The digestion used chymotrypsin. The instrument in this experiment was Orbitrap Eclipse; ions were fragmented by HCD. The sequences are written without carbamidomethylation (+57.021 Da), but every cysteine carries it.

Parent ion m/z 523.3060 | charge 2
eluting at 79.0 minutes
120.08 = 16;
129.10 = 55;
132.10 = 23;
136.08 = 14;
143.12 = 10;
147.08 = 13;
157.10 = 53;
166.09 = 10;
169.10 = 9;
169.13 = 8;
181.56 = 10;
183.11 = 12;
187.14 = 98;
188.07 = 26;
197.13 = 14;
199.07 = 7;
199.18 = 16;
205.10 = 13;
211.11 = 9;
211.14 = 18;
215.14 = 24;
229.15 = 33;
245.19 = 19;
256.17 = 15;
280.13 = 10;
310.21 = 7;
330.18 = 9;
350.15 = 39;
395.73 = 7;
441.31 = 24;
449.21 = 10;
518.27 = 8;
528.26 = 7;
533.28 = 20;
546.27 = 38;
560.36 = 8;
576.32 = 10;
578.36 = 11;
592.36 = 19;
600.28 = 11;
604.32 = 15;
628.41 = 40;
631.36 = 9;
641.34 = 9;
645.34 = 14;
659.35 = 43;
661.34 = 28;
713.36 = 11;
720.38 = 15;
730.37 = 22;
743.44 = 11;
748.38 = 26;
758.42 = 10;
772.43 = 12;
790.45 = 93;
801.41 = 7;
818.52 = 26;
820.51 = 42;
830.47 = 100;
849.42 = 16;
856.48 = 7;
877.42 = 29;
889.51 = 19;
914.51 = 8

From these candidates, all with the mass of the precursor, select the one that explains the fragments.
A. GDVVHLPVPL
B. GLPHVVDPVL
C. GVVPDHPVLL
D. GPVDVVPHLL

The answer is GVVPDHPVLL, option C.

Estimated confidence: firm
Peak labels: a2 (129.10), y1 (132.10), b2 (157.10), y2 (245.19), b3 (256.17), PVL internal (310.21), PDH internal (350.15), y7^2 (395.73), y4 (441.31), VPDH internal (449.21), PDHPV internal (546.27), y5 (578.36), PDHPVL internal (659.35), y7-H2O (772.43), y7 (790.45), y8 (889.51), b9 (914.51)